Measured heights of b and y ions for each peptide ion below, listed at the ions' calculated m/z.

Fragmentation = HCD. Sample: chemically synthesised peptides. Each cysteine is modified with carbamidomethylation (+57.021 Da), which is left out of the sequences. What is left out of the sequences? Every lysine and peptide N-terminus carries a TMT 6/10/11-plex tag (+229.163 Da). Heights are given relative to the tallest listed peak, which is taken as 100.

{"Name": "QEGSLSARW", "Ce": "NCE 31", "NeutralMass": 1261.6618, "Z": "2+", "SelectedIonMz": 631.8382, "moz": [358.23, 487.27, 529.79, 631.32, 632.35, 744.41, 776.40, 831.44, 902.48, 905.45], "rel": [1, 2, 3, 2, 100, 2, 2, 2, 2, 2], "annotation": ["b1", "b2", "b8^2", "b4", "y5", "b5", "y7", "b6", "b7", "y8"]}

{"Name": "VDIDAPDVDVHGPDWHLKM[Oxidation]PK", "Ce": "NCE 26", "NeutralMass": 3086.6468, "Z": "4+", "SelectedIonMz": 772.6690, "moz": [329.24, 376.28, 444.27, 473.33, 489.31, 545.86, 561.65, 607.34, 614.39, 620.36, 640.36, 672.38, 678.70, 703.36, 707.43, 711.73, 731.87, 743.41, 780.40, 806.10, 813.47, 823.44, 837.91, 841.98, 882.14, 910.51, 955.49, 1017.55, 1169.59, 1268.66], "rel": [7, 10, 13, 13, 5, 10, 22, 67, 8, 8, 80, 40, 13, 62, 45, 52, 57, 47, 18, 32, 55, 8, 45, 100, 10, 42, 27, 7, 40, 25], "annotation": ["b1", "y1", "b2", "y2", "y4^2", "y5^2", "y10^3", "y11^3", "y6^2", "y3", "y12^3", "b4", "y13^3", "b11^2", "y7^2", "y14^3", "b12^2", "b5", "b13^2", "y17^3", "y9^2", "b18^3", "b14^2", "y10^2", "y19^3", "y11^2", "b7", "y13^2", "b9", "b10"]}

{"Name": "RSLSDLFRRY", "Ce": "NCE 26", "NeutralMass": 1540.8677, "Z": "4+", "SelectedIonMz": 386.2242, "moz": [193.64, 237.16, 337.21, 338.18, 377.72, 394.73, 402.24, 435.24, 451.27, 454.27, 478.75, 524.80, 535.29, 578.81], "rel": [4, 1, 2, 2, 76, 100, 3, 5, 11, 2, 25, 1, 6, 5], "annotation": ["b1^2", "b2^2", "b4^2", "y2", "y5^2", "b5^2", "b8^3", "y6^2", "b6^2", "b9^3", "y7^2", "b7^2", "y8^2", "y9^2"]}

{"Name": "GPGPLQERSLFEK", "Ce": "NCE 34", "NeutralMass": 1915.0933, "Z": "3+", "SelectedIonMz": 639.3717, "moz": [287.19, 326.70, 376.28, 384.24, 441.27, 504.81, 505.32, 532.81, 538.32, 569.33, 576.32, 632.86, 651.40, 652.39, 689.90, 706.40, 765.47, 766.94, 770.92, 779.46, 815.46, 852.50, 908.50], "rel": [74, 5, 100, 5, 75, 70, 87, 57, 22, 7, 18, 12, 63, 98, 3, 9, 28, 12, 26, 31, 68, 46, 19], "annotation": ["b1", "y3^2", "y1", "b2", "b3", "y6^2", "y2", "b8^2", "b4", "y7^2", "b9^2", "b10^2", "b5", "y3", "y9^2", "b11^2", "y4", "y11^2", "b12^2", "b6", "y12^2", "y5", "b7"]}

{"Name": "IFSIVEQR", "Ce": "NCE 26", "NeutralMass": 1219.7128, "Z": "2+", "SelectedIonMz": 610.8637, "moz": [175.12, 303.18, 343.25, 490.32, 531.29, 577.35, 644.37, 690.44, 731.40, 789.51, 878.47, 918.55, 1046.61], "rel": [20, 100, 27, 9, 3, 7, 3, 18, 10, 26, 38, 88, 14], "annotation": ["y1", "y2", "b1", "b2", "y4", "b3", "y5", "b4", "y6", "b5", "y7", "b6", "b7"]}

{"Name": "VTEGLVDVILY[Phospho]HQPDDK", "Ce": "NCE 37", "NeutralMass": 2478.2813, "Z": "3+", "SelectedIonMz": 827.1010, "moz": [329.24, 352.19, 376.28, 430.29, 484.75, 491.30, 559.33, 606.33, 616.35, 662.81, 703.38, 729.43, 768.89, 824.93, 828.50, 831.44, 888.96, 943.53, 968.50, 1042.60, 1155.68, 1211.53, 1268.77, 1324.61, 1511.80], "rel": [10, 2, 41, 4, 6, 25, 8, 4, 12, 3, 100, 23, 2, 3, 11, 12, 8, 51, 8, 32, 16, 3, 8, 2, 4], "annotation": ["b1", "y4^2", "y1", "b2", "y6^2", "y2", "b3", "y3", "b4", "y8^2", "y4", "b5", "y10^2", "b12^2", "b6", "y5", "b13^2", "b7", "y6", "b8", "b9", "y7", "b10", "y8", "b11"]}

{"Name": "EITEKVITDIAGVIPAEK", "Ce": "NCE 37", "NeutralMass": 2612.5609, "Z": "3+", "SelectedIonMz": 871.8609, "moz": [337.21, 359.21, 376.28, 393.75, 472.30, 505.32, 530.33, 573.34, 576.36, 579.86, 636.40, 673.41, 686.93, 702.39, 744.44, 786.49, 800.98, 836.50, 865.01, 885.56, 914.55, 942.58, 971.09, 1013.62, 1059.65, 1126.70, 1158.71, 1241.73, 1271.80, 1342.78, 1487.87], "rel": [10, 9, 18, 1, 5, 11, 13, 2, 8, 19, 21, 100, 7, 4, 95, 16, 22, 19, 45, 3, 18, 9, 6, 7, 2, 3, 2, 1, 1, 2, 1], "annotation": ["y4^2", "b1", "y1", "y5^2", "b2", "y2", "b5^2", "b3", "y3", "b6^2", "b7^2", "y4", "b8^2", "b4", "b9^2", "y5", "b10^2", "b11^2", "b12^2", "y6", "b13^2", "y7", "b14^2", "y8", "b5", "y9", "b6", "y10", "b7", "y11", "b9"]}